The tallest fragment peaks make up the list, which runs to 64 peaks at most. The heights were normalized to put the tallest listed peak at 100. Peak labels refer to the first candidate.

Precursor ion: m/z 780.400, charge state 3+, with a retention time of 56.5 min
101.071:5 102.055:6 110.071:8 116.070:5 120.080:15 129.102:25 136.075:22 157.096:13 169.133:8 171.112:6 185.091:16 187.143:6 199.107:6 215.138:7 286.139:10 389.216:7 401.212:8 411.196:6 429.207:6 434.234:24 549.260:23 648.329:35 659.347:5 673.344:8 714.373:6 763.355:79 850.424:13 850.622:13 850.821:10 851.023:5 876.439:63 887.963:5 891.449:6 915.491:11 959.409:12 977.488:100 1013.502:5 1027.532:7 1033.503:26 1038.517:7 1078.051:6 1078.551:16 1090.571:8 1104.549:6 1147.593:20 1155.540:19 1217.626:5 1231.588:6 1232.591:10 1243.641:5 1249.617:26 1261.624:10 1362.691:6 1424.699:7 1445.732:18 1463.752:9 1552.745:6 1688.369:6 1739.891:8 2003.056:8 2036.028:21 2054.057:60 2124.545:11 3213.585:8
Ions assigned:
ion	m/z
y4	434.23
y5	549.26
y6	648.33
y7	763.36
y8	876.44
y9	977.49
y10	1090.57
y11	1147.59
y12	1261.62
y13	1424.70
y14	1552.75
y18	2054.06
y18 2+	1027.53
y19 2+	1078.05
b2	185.09
b3	286.14
b8	915.49
b9	1078.55
b11	1249.62
b12	1362.69
b13	1463.75
y1-H2O	102.06
y18-H2O	2036.03
b11-NH3	1232.59
b12-NH3 2+	673.34
b13-H2O	1445.73
a2	157.10
int. GL	171.11
int. LT-CO	187.14
int. PT	199.11
int. LT	215.14
int. PYK	389.22
immonium Q	101.07
immonium Y	136.08
Candidates, best first:
#1 SPTPYKIQYNGLTLDVDGRTT - firm
Modified residues: none | Theoretical neutral mass: 2338.1805 Da | Taxon: Bos taurus | Measured neutral mass: 2338.178 Da

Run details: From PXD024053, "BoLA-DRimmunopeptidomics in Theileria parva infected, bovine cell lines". Biological source: Bos taurus. Protease treatment was omitted before the peptides were measured.